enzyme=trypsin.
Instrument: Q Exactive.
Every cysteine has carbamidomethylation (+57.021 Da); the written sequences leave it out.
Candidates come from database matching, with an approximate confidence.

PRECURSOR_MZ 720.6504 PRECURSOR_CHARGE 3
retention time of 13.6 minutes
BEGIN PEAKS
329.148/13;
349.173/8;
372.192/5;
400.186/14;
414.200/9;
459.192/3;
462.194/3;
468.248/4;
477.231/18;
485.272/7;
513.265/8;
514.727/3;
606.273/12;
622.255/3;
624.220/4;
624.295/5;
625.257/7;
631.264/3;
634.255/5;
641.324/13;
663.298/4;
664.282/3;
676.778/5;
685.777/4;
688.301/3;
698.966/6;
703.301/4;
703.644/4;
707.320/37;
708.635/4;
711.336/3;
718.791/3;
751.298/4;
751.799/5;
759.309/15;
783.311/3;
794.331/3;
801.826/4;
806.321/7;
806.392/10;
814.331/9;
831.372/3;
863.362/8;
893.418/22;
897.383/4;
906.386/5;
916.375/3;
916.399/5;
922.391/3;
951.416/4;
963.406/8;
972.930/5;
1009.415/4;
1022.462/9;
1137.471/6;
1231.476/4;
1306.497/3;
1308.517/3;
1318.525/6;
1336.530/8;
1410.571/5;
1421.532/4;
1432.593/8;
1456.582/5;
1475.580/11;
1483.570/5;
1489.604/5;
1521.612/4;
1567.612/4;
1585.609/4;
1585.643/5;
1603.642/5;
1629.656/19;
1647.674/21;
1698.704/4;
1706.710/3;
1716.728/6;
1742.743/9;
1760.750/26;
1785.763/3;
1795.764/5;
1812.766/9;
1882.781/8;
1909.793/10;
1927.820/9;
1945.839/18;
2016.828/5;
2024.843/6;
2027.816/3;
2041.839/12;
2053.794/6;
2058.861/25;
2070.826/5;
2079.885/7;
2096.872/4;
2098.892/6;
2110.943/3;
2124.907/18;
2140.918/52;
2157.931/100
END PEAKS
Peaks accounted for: y3 +DSK at 349.173; y4 +Q at 477.231; y5 +E at 606.273; y6 +T at 707.320; y7 +V at 806.392; y8 +S at 893.418; y11++ +SQE[Cation:Al] at 631.264; y13 +GN at 1432.593; y15 +QS at 1647.674; y16 +L at 1760.750; y17++ +A at 916.399; y18 +N at 1945.839; b3 +VDN at 329.148; b4 +A at 400.186; b5 +L at 513.265; b6 +Q at 641.324; y11-H2O++ at 622.255; y14-H2O++ at 751.298; y14-NH3++ at 751.799; y15-H2O at 1629.656; y16-H2O at 1742.743; y18-H2O at 1927.820; b6-NH3 at 624.295; b7-NH3 at 711.336; b13-H2O at 1336.530; b18-NH3 at 1909.793; a5 at 485.272; internal DNAL at 414.200
Assignment: VDNALQSGNSQESVTEQDSK and an aluminium ion in place of three protons (+23.958 Da), position not fixed by the fragments
Match probability: 0.90
Also possible: none